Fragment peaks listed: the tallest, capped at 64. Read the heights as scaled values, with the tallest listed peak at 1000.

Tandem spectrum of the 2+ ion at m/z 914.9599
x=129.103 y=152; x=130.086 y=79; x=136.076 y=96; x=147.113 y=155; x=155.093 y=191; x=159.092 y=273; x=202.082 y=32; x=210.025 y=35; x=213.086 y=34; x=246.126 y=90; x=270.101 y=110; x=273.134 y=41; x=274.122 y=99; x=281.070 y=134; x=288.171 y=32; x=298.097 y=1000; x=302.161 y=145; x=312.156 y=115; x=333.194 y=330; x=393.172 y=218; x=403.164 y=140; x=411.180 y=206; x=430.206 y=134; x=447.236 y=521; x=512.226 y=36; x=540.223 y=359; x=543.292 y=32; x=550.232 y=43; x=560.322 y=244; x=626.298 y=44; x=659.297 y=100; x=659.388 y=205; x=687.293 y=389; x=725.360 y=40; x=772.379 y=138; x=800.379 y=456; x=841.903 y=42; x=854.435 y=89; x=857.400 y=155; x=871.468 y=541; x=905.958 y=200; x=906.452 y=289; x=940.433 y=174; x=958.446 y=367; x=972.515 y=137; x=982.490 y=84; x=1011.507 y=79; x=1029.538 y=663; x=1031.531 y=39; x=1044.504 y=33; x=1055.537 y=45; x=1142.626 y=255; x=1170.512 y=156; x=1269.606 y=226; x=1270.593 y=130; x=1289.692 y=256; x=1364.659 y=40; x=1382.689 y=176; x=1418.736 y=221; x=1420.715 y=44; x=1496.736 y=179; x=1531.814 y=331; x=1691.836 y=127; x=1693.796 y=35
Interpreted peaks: y1 +K = 147.113, y2 +W = 333.194, y3 +N = 447.236, y4 +I = 560.322, y5 +V = 659.388, y7 +PD = 871.468, y8 +T = 972.515, y9 +G = 1029.538, y10 +L = 1142.626, y11 +F = 1289.692, y12 +E = 1418.736, y13 +L = 1531.814, y14 +C[Carbamidomethyl] = 1691.836, b2 +HC[Carbamidomethyl] = 298.097, b3 +L = 411.180, b4 +E = 540.223, b5 +F = 687.293, b6 +L = 800.379, b7 +G = 857.400, b8 +T = 958.446, b11 +PDV = 1269.606, b12 +I = 1382.689, b13 +N = 1496.736, b14(2+) +W = 841.903, y1-H2O = 129.103, y1-NH3 = 130.086, y3-NH3 = 430.206, y4-NH3 = 543.292, y7-NH3 = 854.435, b3-H2O = 393.172, b8-H2O = 940.433, b11-H2O(2+) = 626.298, b12-H2O = 1364.659, a2 = 270.101, a4 = 512.226, a5 = 659.297, a6 = 772.379, p-H2O(2+) = 905.958, p-NH3(2+) = 906.452, internal-PD = 213.086, internal-C[Carbamidomethyl]L-CO = 246.126, internal-C[Carbamidomethyl]L = 274.122, internal-PDV = 312.156, internal-C[Carbamidomethyl]LE = 403.164, internal-C[Carbamidomethyl]LEF = 550.232, internal-PDVINW = 725.360, Imm-W = 159.092
Plausible peptides:
1. HC[Carbamidomethyl]LEFLGTPDVINWK: 99%
Mods: carbamidomethylation on C2
Calculated mass: 1827.8978 Da
Mass error: +4.1 ppm
Explained intensity: 88%
Bond coverage: 13 of 14
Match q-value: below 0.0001
Source protein: Glycine N-acyltransferase-like protein (Gm4952, Q5FW57)
Neutral mass: 1827.905 Da
Order not fixed by the main ion series: P9-D10

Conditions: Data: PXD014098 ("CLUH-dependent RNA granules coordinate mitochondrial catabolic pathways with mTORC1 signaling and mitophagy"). Sample from Mus musculus. Experimental condition: material: primary hepatocytes; genotype: liver-specific Cluh knockout. Peptides were produced with trypsin as the protease. Acquired on Q Exactive with HCD.